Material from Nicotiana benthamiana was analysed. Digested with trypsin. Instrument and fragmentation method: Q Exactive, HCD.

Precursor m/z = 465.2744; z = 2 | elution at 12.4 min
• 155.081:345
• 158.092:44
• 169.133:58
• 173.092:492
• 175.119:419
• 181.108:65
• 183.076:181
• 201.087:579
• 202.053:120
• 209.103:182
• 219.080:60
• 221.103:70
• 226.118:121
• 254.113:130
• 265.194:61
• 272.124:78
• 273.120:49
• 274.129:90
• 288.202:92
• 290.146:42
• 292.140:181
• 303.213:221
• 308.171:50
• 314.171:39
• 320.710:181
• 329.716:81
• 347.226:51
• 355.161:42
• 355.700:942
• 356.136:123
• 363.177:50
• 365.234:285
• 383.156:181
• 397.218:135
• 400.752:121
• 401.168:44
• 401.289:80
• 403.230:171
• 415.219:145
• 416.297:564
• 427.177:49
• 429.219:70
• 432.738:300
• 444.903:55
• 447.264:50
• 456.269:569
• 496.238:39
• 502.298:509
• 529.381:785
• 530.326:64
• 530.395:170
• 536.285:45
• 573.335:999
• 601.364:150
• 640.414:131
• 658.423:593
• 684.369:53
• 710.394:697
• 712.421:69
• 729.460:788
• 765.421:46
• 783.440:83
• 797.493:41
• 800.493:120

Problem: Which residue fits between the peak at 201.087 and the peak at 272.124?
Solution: The gap is 71.037, which matches alanine (A), residue mass 71.037.

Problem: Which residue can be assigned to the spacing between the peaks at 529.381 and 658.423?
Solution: Spacing 129.042 -> glutamate (E), residue mass 129.043.

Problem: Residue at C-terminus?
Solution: K (lysine).

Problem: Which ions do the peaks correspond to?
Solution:
729.460 → y(6)+
529.381 → y(4)+
658.423 → y(5)+
201.087 → b(2)+
456.269 → precursor-H2O++
416.297 → y(3)+
173.092 → a(2)+
365.234 → y(6)++
303.213 → y(2)+
183.076 → b(2)-H2O+
320.710 → y(5)-H2O++
383.156 → b(4)-H2O+
640.414 → y(5)-H2O+
254.113 → b(3)-H2O+
400.752 → y(7)++
800.493 → y(7)+
783.440 → b(7)+
329.716 → y(5)++
272.124 → b(3)+
265.194 → y(4)++
765.421 → b(7)-H2O+
401.168 → b(4)+
314.171 → internal AEI
496.238 → b(5)-H2O+

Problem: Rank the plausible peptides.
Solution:
#1 EAAEIIRK (prob. 99%)
Likely interfering peptide: AM[Oxidation]HAVIDR, charge 2, m/z 464.74; its peaks: y(1)+ 175.119, b(2)+ 219.080, y(2)+ 290.146, b(3)+ 356.136, y(3)+ 403.230, b(4)+ 427.177, y(4)+ 502.298, y(5)+ 573.335, y(6)+ 710.394